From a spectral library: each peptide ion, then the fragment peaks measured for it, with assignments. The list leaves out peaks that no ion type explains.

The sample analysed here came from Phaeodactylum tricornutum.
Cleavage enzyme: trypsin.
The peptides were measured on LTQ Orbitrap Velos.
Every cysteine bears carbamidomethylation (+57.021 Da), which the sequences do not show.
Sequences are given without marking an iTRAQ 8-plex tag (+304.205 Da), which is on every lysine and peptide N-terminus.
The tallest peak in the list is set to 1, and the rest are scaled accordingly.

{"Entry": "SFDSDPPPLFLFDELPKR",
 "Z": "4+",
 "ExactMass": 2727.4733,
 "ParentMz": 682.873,
 "peaks": [[175.119, 0.04, "y1"], [195.113, 0.05, "int(PP)"], [305.210, 0.11, "whole tag"], [392.243, 0.09, "b1"], [539.308, 0.13, "b2"], [560.330, 0.08, "y11^3+"], [560.665, 0.12, "y11^3+ 13C"], [592.682, 0.49, "y12^3+"], [593.017, 0.76, "y12^3+ 13C"], [604.849, 0.08, "y7^2+"], [625.034, 0.43, "y13^3+"], [625.367, 0.93, "y13^3+ 13C"], [654.337, 0.14, "b3"], [661.391, 0.10, "y8^2+"], [661.893, 0.12, "y8^2+ 13C"], [734.924, 0.21, "y9^2+"], [741.367, 0.07, "b4"], [791.464, 0.07, "y10^2+"], [791.967, 0.12, "y10^2+ 13C"], [838.392, 0.10, "b5-H2O"], [839.996, 0.55, "y11^2+"], [840.497, 0.89, "y11^2+ 13C"], [856.397, 1.00, "b5"], [888.522, 0.44, "y12^2+"], [889.020, 0.77, "y12^2+ 13C"], [937.048, 0.15, "y13^2+"], [937.550, 0.25, "y13^2+ 13C"], [953.444, 0.10, "b6"]]}
Match probability: 0.99

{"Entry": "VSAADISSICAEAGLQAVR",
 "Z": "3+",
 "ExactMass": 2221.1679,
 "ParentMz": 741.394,
 "peaks": [[133.043, 0.15, "Imm-C(cam)"], [175.119, 0.52, "y1"], [305.210, 0.37, "whole tag"], [361.115, 0.20, "int(CAE)"], [404.277, 0.58, "b1"], [562.345, 0.16, "b3"], [643.387, 0.52, "y6"], [714.424, 0.46, "y7"], [748.411, 0.90, "b5"], [843.466, 0.58, "y8"], [861.496, 0.27, "b6"], [914.502, 0.71, "y9"], [948.527, 0.18, "b7"], [1017.551, 0.54, "b8-H2O"], [1035.561, 0.21, "b8"], [1074.534, 1.00, "y10"], [1130.632, 0.15, "b9-H2O"]]}
Match probability: 0.99

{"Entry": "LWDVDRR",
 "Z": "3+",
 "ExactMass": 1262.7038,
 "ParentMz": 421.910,
 "peaks": [[112.087, 0.04, "Imm-R-NH3"], [159.092, 0.15, "Imm-W"], [166.114, 1.00, "y2^2+"], [175.119, 0.10, "y1"], [223.627, 0.02, "y3^2+"], [264.647, 0.01, "y4-NH3^2+"], [273.161, 0.93, "y4^2+"], [322.164, 0.01, "y5-NH3^2+"], [330.673, 0.03, "y5^2+"], [331.220, 0.03, "y2"], [415.203, 0.07, "y6-NH3^2+"], [415.904, 0.06, "p-H2O^3+"], [418.294, 0.34, "b1"], [423.714, 0.10, "y6^2+"], [429.219, 0.04, "y3-NH3"], [446.245, 0.04, "y3"], [528.282, 0.02, "y4-NH3"], [604.373, 0.03, "b2"], [642.340, 0.01, "y5-H2O"], [643.318, 0.09, "y5-NH3"], [660.342, 0.04, "y5"], [719.400, 0.41, "b3"], [829.393, 0.04, "y6-NH3"], [933.496, 0.33, "b5"]]}
Match probability: 0.99

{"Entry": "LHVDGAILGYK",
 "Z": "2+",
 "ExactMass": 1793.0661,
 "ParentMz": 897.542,
 "peaks": [[110.071, 0.36, "Imm-H"], [136.076, 0.25, "Imm-Y"], [209.140, 0.18, "int(HV-CO)"], [237.135, 0.13, "int(HV)"], [244.092, 0.07, "int(DGA)"], [305.210, 0.28, "whole tag"], [357.176, 0.06, "int(DGAI)"], [390.299, 0.18, "a1"], [413.737, 0.18, "b5^2+"], [418.293, 1.00, "b1"], [449.256, 0.30, "b6^2+"], [451.315, 0.36, "y1"], [505.797, 0.06, "b7^2+"], [527.357, 0.33, "a2"], [555.352, 0.61, "b2"], [614.382, 0.12, "y2"], [626.424, 0.09, "a3"], [654.420, 0.19, "b3"], [671.396, 0.26, "y3"], [769.447, 0.29, "b4"], [784.484, 0.15, "y4"], [826.471, 0.17, "b5"], [982.594, 0.06, "a7"], [1010.591, 0.20, "b7"], [1025.623, 0.09, "y7"], [1123.683, 0.08, "b8"], [1140.650, 0.07, "y8"], [1180.693, 0.06, "b9"], [1376.785, 0.07, "y10"]]}
Match probability: 0.99